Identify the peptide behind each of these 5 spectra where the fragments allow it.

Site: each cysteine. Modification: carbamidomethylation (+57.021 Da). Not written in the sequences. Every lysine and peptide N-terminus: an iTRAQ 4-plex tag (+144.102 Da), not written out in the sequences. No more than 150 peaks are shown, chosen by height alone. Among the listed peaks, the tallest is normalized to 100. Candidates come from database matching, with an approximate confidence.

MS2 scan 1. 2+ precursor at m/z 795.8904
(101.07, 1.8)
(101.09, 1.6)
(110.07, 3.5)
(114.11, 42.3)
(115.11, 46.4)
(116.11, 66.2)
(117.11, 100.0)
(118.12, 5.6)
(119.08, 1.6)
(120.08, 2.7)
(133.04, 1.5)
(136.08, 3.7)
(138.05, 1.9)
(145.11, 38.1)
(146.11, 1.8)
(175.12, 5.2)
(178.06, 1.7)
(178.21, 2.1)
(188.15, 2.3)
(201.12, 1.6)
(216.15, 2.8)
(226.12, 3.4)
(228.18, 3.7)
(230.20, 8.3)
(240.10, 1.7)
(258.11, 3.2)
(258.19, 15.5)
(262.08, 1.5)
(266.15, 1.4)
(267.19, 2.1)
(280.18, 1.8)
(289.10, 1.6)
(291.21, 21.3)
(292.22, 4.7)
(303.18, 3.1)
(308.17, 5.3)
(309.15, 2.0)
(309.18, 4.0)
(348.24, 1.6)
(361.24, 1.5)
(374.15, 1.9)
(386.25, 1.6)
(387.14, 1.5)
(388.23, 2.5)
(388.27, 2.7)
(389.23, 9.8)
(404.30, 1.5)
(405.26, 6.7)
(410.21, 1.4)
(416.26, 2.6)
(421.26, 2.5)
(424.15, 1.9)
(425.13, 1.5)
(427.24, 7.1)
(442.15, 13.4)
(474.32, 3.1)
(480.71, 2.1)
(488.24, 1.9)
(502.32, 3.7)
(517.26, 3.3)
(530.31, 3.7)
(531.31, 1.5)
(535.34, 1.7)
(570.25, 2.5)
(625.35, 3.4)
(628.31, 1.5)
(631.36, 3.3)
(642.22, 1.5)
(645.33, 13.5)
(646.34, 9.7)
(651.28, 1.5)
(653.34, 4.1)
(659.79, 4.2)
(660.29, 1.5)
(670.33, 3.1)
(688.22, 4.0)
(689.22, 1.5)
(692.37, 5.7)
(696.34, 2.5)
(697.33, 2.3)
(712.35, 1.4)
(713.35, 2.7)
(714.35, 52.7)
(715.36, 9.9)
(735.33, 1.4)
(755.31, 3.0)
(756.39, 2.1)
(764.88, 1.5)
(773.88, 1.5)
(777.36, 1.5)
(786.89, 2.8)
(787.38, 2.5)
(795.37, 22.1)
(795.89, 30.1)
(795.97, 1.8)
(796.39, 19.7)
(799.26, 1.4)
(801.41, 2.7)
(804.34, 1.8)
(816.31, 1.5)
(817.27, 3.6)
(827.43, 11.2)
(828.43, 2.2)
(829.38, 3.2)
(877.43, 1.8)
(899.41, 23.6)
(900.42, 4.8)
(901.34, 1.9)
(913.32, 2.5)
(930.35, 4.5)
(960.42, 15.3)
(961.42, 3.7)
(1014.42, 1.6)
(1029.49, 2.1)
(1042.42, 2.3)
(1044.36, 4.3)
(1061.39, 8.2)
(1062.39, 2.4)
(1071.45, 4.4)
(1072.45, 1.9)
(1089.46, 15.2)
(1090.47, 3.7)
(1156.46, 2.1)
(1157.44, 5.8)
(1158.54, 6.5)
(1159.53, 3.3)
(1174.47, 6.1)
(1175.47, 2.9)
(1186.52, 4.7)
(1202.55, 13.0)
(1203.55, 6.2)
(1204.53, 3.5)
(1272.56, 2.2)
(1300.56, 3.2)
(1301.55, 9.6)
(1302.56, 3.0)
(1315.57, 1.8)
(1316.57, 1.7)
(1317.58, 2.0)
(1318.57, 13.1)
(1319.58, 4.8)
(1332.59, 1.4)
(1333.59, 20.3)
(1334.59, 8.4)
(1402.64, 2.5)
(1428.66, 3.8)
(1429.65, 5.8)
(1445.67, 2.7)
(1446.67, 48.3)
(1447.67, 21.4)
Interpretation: LMIEMDGTENK + a sodium ion in place of a proton (+21.982 Da) (site open) 0.90
Ion assignments: 291.21 -> y1, 405.26 -> y2, 692.37 -> y5, 829.38 -> y6, 960.42 -> y7, 480.71 -> y7^2, 1089.46 -> y8, 1202.55 -> y9, 1333.59 -> y10, 258.19 -> b1, 389.23 -> b2, 502.32 -> b3, 631.36 -> b4, 899.41 -> b6, 1186.52 -> b9, 1300.56 -> b10, 388.23 -> y2-NH3, 1071.45 -> y8-H2O, 1315.57 -> y10-H2O, 230.20 -> a1, 361.24 -> a2, 474.32 -> a3, 1272.56 -> a10, 786.89 -> prec-H2O^2, 795.89 -> prec^2, 425.13 -> internal-D(+21.98)GTE, 145.11 -> cleaved tag, 114.11 -> reporter ion, 115.11 -> reporter ion, 116.11 -> reporter ion, 117.11 -> reporter ion, 118.12 -> reporter ion+i, 146.11 -> cleaved tag+i, 292.22 -> y1+i, 796.39 -> prec^2+i, 900.42 -> b6+i, 961.42 -> y7+i, 1072.45 -> y8-H2O+i, 1090.47 -> y8+i, 1203.55 -> y9+i, 1316.57 -> y10-H2O+i, 1317.58 -> y10-H2O+2i, 1334.59 -> y10+i

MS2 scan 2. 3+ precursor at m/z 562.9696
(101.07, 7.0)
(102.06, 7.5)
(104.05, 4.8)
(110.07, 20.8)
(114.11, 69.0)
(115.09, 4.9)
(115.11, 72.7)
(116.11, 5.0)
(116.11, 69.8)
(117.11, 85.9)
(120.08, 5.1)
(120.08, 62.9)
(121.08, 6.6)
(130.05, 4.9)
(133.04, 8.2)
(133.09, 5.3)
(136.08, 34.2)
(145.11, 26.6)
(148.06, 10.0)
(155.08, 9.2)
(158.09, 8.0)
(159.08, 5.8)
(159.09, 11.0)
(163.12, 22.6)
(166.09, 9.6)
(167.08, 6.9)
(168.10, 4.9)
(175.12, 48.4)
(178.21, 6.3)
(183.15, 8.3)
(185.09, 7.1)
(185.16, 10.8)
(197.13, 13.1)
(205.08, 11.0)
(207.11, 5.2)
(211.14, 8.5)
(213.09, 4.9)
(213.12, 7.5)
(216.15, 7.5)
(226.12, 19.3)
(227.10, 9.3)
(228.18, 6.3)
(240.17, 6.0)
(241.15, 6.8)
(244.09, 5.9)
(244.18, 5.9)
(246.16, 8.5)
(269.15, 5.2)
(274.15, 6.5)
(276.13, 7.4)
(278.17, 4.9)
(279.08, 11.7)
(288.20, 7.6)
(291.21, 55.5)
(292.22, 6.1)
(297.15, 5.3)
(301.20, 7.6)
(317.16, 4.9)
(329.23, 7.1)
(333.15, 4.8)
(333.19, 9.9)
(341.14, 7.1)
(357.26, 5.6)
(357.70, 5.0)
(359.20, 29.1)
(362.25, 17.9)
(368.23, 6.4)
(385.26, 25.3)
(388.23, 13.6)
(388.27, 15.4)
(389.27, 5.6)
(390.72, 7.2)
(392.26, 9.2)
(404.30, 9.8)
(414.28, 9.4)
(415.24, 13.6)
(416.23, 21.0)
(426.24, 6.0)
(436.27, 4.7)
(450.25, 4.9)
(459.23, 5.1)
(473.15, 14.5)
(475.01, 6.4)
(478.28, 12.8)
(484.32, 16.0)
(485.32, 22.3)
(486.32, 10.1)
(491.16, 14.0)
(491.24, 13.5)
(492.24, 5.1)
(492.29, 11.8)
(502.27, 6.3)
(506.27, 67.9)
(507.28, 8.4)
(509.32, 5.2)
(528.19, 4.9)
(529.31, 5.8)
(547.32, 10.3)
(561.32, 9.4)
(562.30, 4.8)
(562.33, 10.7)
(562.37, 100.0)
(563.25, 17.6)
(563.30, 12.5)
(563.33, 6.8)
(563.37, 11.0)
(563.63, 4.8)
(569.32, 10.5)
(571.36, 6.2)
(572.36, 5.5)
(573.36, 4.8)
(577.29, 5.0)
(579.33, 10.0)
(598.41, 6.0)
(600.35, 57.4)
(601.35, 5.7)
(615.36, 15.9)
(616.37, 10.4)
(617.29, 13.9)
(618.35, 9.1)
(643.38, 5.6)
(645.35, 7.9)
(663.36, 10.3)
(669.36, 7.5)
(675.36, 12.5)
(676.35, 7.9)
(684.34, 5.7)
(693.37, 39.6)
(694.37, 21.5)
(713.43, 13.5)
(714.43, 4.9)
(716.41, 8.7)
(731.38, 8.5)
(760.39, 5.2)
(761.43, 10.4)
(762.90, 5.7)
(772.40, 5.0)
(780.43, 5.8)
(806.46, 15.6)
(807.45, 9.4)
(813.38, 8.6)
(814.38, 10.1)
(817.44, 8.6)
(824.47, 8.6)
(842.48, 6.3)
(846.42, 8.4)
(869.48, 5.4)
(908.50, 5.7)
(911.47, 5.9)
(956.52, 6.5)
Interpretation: unknown

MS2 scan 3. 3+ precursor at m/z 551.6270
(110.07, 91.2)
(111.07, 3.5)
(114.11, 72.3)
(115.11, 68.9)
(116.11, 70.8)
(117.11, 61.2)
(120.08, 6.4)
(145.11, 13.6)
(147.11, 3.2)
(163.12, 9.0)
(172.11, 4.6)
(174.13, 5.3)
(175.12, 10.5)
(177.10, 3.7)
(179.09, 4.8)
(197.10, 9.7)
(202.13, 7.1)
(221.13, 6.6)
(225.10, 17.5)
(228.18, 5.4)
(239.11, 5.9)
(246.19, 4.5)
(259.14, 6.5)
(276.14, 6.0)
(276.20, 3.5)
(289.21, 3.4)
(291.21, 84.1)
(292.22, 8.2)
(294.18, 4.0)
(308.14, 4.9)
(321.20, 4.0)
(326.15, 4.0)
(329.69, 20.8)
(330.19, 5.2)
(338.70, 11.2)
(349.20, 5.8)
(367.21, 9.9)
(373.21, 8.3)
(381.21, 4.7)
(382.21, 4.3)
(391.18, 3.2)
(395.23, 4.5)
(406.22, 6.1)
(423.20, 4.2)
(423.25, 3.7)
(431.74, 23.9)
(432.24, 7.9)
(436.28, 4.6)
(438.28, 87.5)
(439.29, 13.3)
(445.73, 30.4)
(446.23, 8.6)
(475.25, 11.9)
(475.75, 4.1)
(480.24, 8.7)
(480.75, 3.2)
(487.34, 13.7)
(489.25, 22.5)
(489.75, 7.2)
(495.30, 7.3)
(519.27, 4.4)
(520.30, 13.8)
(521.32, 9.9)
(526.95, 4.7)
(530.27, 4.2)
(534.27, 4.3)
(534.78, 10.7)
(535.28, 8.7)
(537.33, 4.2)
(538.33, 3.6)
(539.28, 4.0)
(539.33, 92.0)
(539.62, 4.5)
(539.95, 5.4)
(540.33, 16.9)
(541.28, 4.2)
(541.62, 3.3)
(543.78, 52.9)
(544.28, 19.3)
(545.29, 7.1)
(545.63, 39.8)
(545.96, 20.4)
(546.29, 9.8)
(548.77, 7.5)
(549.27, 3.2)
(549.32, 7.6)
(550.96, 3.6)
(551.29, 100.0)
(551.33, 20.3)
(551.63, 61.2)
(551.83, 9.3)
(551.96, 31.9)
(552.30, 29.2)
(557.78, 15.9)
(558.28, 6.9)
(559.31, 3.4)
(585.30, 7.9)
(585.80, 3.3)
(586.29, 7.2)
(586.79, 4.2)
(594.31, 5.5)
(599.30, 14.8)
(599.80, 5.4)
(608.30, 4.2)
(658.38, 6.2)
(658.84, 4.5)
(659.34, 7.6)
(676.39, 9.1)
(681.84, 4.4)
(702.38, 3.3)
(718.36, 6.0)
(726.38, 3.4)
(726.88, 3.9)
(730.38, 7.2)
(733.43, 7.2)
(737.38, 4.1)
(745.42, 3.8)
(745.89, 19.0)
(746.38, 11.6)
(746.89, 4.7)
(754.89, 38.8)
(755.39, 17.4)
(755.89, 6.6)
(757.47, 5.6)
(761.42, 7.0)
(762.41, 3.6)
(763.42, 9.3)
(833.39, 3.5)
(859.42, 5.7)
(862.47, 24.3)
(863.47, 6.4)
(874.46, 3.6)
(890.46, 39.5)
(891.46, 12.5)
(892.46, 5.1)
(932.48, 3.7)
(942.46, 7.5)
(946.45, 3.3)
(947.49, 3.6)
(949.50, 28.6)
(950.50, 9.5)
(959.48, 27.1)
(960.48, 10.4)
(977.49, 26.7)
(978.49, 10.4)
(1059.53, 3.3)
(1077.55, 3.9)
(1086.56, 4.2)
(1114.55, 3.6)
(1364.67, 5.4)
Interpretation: GFGR(+14.02)GGAESHTFK 0.90
PTMs: methylation on R4
Chemical formula: C68[13C]6H113N21[15N]2O20
Mass error: -5.0 ppm
Share of listed intensity explained: 69%
Bond coverage: 10 of 12
Stretches of unproven order: G5-A7
Ion assignments: 291.21 -> y1, 438.28 -> y2, 539.33 -> y3, 676.39 -> y4, 338.70 -> y4^2, 763.42 -> y5, 1077.55 -> y9, 539.28 -> y9^2, 726.38 -> y12^2, 202.13 -> b1, 349.20 -> b2, 406.22 -> b3, 761.42 -> b7, 381.21 -> b7^2, 890.46 -> b8, 445.73 -> b8^2, 977.49 -> b9, 489.25 -> b9^2, 1114.55 -> b10, 557.78 -> b10^2, 608.30 -> b11^2, 681.84 -> b12^2, 521.32 -> y3-H2O, 658.38 -> y4-H2O, 329.69 -> y4-H2O^2, 745.42 -> y5-H2O, 373.21 -> y5-H2O^2, 874.46 -> y6-H2O, 1059.53 -> y9-H2O, 530.27 -> y9-H2O^2, 559.31 -> b4-NH3, 959.48 -> b9-H2O, 480.24 -> b9-H2O^2, 548.77 -> b10-H2O^2, 599.30 -> b11-H2O^2, 174.13 -> a1, 321.20 -> a2, 733.43 -> a7, 862.47 -> a8, 949.50 -> a9, 1086.56 -> a10, 545.63 -> prec-H2O^3, 551.63 -> prec^3, 197.10 -> internal-SH-CO, 225.10 -> internal-SH, 239.11 -> internal-HT, 308.14 -> internal-SHT-H2O, 326.15 -> internal-SHT, 432.24 -> internal-FGR(+14.02)G, 110.07 -> imm(H), 120.08 -> imm(F), 145.11 -> cleaved tag, 114.11 -> reporter ion, 115.11 -> reporter ion, 116.11 -> reporter ion, 117.11 -> reporter ion, 111.07 -> imm(H)+i, 292.22 -> y1+i, 330.19 -> y4-H2O^2+i, 439.29 -> y2+i, 446.23 -> b8^2+i, 480.75 -> b9-H2O^2+i, 489.75 -> b9^2+i, 540.33 -> y3+i, 545.96 -> prec-H2O^3+i, 546.29 -> prec-H2O^3+2i, 549.27 -> b10-H2O^2+i, 551.96 -> prec^3+i, 552.30 -> prec^3+2i, 558.28 -> b10^2+i, 599.80 -> b11-H2O^2+i, 726.88 -> y12^2+i, 863.47 -> a8+i, 891.46 -> b8+i, 892.46 -> b8+2i, 950.50 -> a9+i, 960.48 -> b9-H2O+i, 978.49 -> b9+i

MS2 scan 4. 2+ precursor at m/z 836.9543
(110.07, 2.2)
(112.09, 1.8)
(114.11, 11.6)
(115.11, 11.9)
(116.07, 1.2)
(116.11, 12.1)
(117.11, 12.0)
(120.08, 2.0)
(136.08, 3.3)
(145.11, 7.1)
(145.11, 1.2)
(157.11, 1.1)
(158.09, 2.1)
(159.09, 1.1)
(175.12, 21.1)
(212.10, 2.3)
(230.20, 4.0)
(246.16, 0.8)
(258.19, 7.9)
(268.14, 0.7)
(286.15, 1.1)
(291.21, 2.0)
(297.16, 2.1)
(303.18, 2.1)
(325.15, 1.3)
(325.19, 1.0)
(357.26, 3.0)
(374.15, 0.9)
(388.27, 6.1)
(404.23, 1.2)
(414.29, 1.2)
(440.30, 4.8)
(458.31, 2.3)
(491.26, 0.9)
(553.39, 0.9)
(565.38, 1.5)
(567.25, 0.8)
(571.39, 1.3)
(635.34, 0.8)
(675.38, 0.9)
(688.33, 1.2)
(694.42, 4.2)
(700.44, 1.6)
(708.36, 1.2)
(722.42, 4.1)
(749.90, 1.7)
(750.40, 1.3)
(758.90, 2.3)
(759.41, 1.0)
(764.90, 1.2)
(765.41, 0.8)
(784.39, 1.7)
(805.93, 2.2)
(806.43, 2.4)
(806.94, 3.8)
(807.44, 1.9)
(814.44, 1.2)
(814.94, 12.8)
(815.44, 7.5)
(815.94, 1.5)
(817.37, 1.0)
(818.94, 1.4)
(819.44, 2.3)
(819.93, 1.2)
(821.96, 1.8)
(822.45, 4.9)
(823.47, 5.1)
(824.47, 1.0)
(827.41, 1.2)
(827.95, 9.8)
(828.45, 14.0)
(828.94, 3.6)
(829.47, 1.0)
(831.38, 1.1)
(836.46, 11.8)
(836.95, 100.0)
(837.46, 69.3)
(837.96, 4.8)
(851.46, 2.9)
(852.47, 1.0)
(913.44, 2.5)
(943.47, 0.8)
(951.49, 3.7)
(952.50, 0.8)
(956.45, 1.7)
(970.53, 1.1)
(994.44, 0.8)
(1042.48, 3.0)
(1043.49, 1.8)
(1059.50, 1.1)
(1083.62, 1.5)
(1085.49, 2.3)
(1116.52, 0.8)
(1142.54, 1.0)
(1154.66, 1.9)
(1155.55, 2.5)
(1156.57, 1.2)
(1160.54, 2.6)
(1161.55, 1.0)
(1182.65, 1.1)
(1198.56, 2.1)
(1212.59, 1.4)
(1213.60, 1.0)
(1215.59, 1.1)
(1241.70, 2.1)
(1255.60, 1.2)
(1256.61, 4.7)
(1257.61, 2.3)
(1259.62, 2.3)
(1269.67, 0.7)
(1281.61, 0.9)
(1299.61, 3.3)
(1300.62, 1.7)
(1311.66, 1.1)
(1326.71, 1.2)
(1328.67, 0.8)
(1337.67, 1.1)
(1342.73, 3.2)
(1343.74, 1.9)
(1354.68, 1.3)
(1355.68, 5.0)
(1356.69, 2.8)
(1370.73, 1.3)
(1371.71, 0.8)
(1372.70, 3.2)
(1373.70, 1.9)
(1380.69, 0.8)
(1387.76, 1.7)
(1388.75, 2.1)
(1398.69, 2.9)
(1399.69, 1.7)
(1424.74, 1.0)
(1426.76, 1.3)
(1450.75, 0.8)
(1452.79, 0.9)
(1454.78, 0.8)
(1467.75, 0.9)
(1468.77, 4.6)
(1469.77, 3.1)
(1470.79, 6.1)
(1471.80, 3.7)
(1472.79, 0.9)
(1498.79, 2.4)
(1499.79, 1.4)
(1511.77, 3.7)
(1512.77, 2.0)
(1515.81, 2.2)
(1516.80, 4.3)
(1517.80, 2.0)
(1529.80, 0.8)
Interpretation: LVTLEEFLASTQR and a sodium ion in place of a proton (+21.982 Da), position not fixed by the fragments 0.90
Ion assignments: 175.12 -> y1, 303.18 -> y2, 404.23 -> y3, 491.26 -> y4, 675.38 -> y6, 822.45 -> y7, 951.49 -> y8, 1215.59 -> y10, 708.36 -> y12^2, 258.19 -> b1, 357.26 -> b2, 458.31 -> b3, 571.39 -> b4, 722.42 -> b5, 851.46 -> b6, 1182.65 -> b9, 1269.67 -> b10, 1370.73 -> b11, 1498.79 -> b12, 157.11 -> y1-H2O, 158.09 -> y1-NH3, 286.15 -> y2-NH3, 1085.49 -> y9-NH3, 1299.61 -> y11-NH3, 1398.69 -> y12-NH3, 440.30 -> b3-H2O, 553.39 -> b4-H2O, 230.20 -> a1, 694.42 -> a5, 823.47 -> a6, 1154.66 -> a9, 1342.73 -> a11, 1470.79 -> a12, 827.95 -> prec-H2O^2, 828.45 -> prec-NH3^2, 836.95 -> prec^2, 112.09 -> imm(R-NH3), 120.08 -> imm(F), 145.11 -> cleaved tag, 114.11 -> reporter ion, 115.11 -> reporter ion, 116.11 -> reporter ion, 117.11 -> reporter ion, 824.47 -> a6+i, 828.94 -> prec-NH3^2+i, 837.46 -> prec^2+i, 837.96 -> prec^2+2i, 852.47 -> b6+i, 952.50 -> y8+i, 1300.62 -> y11-NH3+i, 1343.74 -> a11+i, 1399.69 -> y12-NH3+i, 1471.80 -> a12+i, 1472.79 -> a12+2i, 1499.79 -> b12+i

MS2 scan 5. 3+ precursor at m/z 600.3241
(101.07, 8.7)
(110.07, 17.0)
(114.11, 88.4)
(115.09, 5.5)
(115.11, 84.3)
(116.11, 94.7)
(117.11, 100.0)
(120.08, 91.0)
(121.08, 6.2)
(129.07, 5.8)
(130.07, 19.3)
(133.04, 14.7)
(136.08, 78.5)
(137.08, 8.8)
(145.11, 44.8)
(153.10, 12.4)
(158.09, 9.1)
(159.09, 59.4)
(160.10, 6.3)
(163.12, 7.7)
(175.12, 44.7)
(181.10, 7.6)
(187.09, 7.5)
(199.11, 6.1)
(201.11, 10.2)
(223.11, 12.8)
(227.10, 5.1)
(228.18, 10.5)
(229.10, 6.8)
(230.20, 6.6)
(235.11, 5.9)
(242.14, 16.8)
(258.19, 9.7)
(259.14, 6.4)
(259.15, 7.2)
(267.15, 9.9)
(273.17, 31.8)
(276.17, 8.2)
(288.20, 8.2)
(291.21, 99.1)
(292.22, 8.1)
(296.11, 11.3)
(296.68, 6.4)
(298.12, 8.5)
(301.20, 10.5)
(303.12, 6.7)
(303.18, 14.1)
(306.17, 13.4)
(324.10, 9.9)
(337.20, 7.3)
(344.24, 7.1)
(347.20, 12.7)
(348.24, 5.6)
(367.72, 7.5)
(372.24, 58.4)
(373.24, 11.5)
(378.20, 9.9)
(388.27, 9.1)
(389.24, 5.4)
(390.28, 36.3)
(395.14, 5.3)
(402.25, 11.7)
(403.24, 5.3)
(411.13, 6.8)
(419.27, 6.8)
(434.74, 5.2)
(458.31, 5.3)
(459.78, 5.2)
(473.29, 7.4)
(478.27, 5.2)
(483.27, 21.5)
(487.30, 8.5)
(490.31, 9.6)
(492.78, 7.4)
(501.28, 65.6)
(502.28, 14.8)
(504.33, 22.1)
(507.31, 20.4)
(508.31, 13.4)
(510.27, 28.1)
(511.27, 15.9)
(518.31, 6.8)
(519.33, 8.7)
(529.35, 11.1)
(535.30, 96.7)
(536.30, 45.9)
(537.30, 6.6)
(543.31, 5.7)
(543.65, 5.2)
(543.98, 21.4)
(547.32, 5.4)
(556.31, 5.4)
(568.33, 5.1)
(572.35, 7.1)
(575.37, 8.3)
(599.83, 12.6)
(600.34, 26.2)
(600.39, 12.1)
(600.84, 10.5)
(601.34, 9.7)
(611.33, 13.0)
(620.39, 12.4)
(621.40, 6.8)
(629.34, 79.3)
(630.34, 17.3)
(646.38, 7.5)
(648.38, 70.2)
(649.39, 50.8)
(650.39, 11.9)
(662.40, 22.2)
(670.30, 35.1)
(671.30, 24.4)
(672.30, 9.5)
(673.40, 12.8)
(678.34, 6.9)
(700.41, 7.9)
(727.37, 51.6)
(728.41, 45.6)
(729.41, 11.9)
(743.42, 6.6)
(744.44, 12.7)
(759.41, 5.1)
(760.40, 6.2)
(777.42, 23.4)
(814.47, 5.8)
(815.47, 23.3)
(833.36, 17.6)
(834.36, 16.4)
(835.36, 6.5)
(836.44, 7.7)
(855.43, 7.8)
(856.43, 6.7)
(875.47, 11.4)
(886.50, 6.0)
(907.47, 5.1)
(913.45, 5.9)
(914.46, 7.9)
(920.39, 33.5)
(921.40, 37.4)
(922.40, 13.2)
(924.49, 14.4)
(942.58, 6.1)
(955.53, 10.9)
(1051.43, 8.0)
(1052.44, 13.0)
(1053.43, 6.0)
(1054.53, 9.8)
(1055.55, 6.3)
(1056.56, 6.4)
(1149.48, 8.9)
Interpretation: NLEPEWAAAAT(-18.01)EVK 0.85
PTMs: dehydration on T11
Chemical formula: C76[13C]6H127N19[15N]2O24
Mass error: -0.0 ppm
Share of listed intensity explained: 33%
Bond coverage: 11 of 13
Stretches of unproven order: P4-E5, A10-T11
Ion assignments: 291.21 -> y1, 390.28 -> y2, 519.33 -> y3, 673.40 -> y5, 337.20 -> y5^2, 744.44 -> y6, 815.47 -> y7, 259.15 -> b1, 372.24 -> b2, 501.28 -> b3, 727.37 -> b5, 913.45 -> b6, 483.27 -> b3-H2O, 344.24 -> a2, 473.29 -> a3, 159.09 -> imm(W), 145.11 -> cleaved tag, 114.11 -> reporter ion, 115.11 -> reporter ion, 116.11 -> reporter ion, 117.11 -> reporter ion, 160.10 -> imm(W)+i, 292.22 -> y1+i, 373.24 -> b2+i, 502.28 -> b3+i

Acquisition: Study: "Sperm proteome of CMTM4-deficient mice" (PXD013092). The analysed material came from Mus musculus. Sample conditions: material: sperm; itraq mix: Cmtm4 knockout and wild type. Proteolytic enzyme: trypsin. Instrument | Q Exactive.